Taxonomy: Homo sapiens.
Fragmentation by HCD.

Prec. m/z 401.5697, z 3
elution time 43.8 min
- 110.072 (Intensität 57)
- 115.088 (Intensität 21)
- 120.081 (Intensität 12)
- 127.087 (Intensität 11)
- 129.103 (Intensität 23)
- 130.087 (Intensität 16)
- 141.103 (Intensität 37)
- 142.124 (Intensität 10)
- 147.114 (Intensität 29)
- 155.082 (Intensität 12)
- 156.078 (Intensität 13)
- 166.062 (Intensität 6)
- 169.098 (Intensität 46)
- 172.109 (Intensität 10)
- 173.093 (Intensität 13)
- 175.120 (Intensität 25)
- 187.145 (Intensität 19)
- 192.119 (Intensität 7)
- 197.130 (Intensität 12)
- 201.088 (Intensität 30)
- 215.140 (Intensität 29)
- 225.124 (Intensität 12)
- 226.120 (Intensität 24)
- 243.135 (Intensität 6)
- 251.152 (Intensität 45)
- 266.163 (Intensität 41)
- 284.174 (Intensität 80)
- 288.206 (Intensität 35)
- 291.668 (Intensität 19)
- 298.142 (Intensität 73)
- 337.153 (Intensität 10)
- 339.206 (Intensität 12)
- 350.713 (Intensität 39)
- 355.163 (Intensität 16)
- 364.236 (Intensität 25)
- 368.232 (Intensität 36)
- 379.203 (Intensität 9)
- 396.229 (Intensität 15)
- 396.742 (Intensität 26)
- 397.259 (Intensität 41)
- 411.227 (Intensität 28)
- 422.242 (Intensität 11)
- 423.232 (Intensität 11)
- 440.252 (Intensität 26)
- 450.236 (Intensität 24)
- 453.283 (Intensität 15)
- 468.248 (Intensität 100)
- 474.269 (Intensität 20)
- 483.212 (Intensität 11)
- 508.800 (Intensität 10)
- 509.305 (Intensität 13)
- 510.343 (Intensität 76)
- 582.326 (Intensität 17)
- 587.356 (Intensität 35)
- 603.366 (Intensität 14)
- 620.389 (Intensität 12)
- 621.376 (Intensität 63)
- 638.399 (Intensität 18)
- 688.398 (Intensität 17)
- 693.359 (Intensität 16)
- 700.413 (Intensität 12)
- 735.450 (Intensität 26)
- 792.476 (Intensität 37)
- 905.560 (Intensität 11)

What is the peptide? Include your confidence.
PAELGPQLLHK
Chance of being right: 0.99

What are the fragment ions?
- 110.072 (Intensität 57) imm(H)
- 115.088 (Intensität 21) unassigned
- 120.081 (Intensität 12) unassigned
- 127.087 (Intensität 11) int. GP-CO
- 129.103 (Intensität 23) y1-H2O
- 130.087 (Intensität 16) y1-NH3
- 141.103 (Intensität 37) a2
- 142.124 (Intensität 10) unassigned
- 147.114 (Intensität 29) y1
- 155.082 (Intensität 12) int. GP
- 156.078 (Intensität 13) unassigned
- 166.062 (Intensität 6) unassigned
- 169.098 (Intensität 46) b2
- 172.109 (Intensität 10) unassigned
- 173.093 (Intensität 13) int. AE-CO
- 175.120 (Intensität 25) unassigned
- 187.145 (Intensität 19) unassigned
- 192.119 (Intensität 7) unassigned
- 197.130 (Intensität 12) unassigned
- 201.088 (Intensität 30) int. AE
- 215.140 (Intensität 29) int. EL-CO
- 225.124 (Intensität 12) int. EL-H2O
- 226.120 (Intensität 24) int. PQ
- 243.135 (Intensität 6) int. EL
- 251.152 (Intensität 45) int. LH
- 266.163 (Intensität 41) y2-H2O
- 284.174 (Intensität 80) y2
- 288.206 (Intensität 35) unassigned
- 291.668 (Intensität 19) unassigned
- 298.142 (Intensität 73) b3
- 337.153 (Intensität 10) unassigned
- 339.206 (Intensität 12) int. PQL
- 350.713 (Intensität 39) unassigned
- 355.163 (Intensität 16) unassigned
- 364.236 (Intensität 25) int. LLH
- 368.232 (Intensität 36) y6++
- 379.203 (Intensität 9) unassigned
- 396.229 (Intensität 15) int. LGPQ
- 396.742 (Intensität 26) y7++
- 397.259 (Intensität 41) y3
- 411.227 (Intensität 28) b4
- 422.242 (Intensität 11) unassigned
- 423.232 (Intensität 11) unassigned
- 440.252 (Intensität 26) a5
- 450.236 (Intensität 24) b5-H2O
- 453.283 (Intensität 15) y8++
- 468.248 (Intensität 100) b5
- 474.269 (Intensität 20) unassigned
- 483.212 (Intensität 11) unassigned
- 508.800 (Intensität 10) y9-H2O++
- 509.305 (Intensität 13) y9-H2O++ 13C
- 510.343 (Intensität 76) y4
- 582.326 (Intensität 17) unassigned
- 587.356 (Intensität 35) unassigned
- 603.366 (Intensität 14) unassigned
- 620.389 (Intensität 12) unassigned
- 621.376 (Intensität 63) y5-NH3
- 638.399 (Intensität 18) y5
- 688.398 (Intensität 17) unassigned
- 693.359 (Intensität 16) b7
- 700.413 (Intensität 12) unassigned
- 735.450 (Intensität 26) y6
- 792.476 (Intensität 37) y7
- 905.560 (Intensität 11) y8

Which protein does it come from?
COMM domain-containing protein 8 (COMMD8, Q9NX08), residues 16 to 26.

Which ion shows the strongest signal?
m/z 468.248 is labelled b5, which refers to the first 5 residues (PAELG), charge 1+.

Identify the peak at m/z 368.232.
The ion at m/z 368.232 is y6++, corresponding to the last 6 residues (PQLLHK), charge 2+.

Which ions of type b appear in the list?
b2, b3, b4, b5 and b7.